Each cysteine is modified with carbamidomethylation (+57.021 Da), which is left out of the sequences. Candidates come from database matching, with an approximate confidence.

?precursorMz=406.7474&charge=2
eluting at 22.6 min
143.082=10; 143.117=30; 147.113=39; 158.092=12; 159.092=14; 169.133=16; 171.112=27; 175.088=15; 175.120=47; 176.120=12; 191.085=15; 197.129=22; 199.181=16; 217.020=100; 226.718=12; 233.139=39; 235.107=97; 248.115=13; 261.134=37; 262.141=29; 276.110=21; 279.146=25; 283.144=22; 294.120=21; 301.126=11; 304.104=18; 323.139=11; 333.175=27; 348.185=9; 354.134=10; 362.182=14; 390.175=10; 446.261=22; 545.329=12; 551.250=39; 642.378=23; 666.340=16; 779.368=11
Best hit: VAPVALDK (prob. 0.98)
Modifications: none
Monoisotopic mass: 811.4804 Da
Error: -0.1 ppm
Share of listed intensity explained: 20%
Bonds covered: 5 of 7
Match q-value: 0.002
Protein match: G protein regulated inducer of neurite outgrowth 1 (GPRIN1, F1N748)
Location: 645-652
Residues the ladder does not order: V1-A2, A5-L6
Fragment ions:
143.117  a2
147.113  y1
171.112  b2
262.141  y2
446.261  y4
545.329  y5
642.378  y6

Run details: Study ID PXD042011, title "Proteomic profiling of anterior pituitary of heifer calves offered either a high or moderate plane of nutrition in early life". This sample is of Bos taurus origin. The sample: material: anterior pituitary; time: 21 weeks of age. Proteolytic enzyme: trypsin. Peptides were fragmented with HCD and the spectra were recorded on Q Exactive HF.